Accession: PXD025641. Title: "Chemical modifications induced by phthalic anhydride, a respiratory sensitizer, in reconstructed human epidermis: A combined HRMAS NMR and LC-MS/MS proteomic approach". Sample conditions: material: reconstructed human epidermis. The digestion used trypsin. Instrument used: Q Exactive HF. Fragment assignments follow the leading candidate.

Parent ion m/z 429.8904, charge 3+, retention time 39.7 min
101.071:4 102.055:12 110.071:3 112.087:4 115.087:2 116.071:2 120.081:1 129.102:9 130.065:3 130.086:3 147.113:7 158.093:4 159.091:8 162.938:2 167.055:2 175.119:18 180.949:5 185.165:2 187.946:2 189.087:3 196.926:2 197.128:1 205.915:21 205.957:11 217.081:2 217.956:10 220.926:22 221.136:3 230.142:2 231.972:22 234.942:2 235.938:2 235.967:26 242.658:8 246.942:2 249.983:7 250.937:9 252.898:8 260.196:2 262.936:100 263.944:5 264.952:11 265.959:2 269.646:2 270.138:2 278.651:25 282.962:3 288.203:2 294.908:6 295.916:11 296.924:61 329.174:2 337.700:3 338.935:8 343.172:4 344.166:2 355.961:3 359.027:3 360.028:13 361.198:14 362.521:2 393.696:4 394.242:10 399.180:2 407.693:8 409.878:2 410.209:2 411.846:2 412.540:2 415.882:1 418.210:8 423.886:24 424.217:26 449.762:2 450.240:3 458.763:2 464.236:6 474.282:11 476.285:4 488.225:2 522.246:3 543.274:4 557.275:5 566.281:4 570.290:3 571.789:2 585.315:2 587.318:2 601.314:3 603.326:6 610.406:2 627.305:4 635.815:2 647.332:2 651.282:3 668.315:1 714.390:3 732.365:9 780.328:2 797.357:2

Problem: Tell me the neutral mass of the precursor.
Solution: By the relation M = (m/z − 1.00728) × 3, M is 1286.649 Da.

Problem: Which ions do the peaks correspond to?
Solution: 101.07 -> a(1) | 102.06 -> E immonium | 112.09 -> R-NH3 immonium | 158.09 -> y(1)-NH3 | 159.09 -> W immonium | 175.12 -> y(1) | 221.14 -> b(3)^2 | 269.65 -> b(4)-H2O^2 | 270.14 -> b(4)-NH3^2 | 278.65 -> b(4)^2 | 343.17 -> b(5)^2 | 361.20 -> y(2) | 399.18 -> b(6)-NH3^2 | 407.69 -> b(6)^2 | 423.89 -> p-H2O^3 | 424.22 -> p-NH3^3 | 464.24 -> b(7)^2 | 474.28 -> y(3) | 557.28 -> b(8)^2 | 571.79 -> y(8)-NH3^2 | 585.32 -> y(4)-H2O | 603.33 -> y(4) | 668.32 -> b(5)-NH3 | 732.37 -> y(5) | 797.36 -> b(6)-NH3

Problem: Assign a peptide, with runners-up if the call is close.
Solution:
* QRRDEELWR [99%]

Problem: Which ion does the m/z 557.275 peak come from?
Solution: The ion b(8)^2 accounts for m/z 557.275: the first 8 residues (QRRDEELW), charge 2+.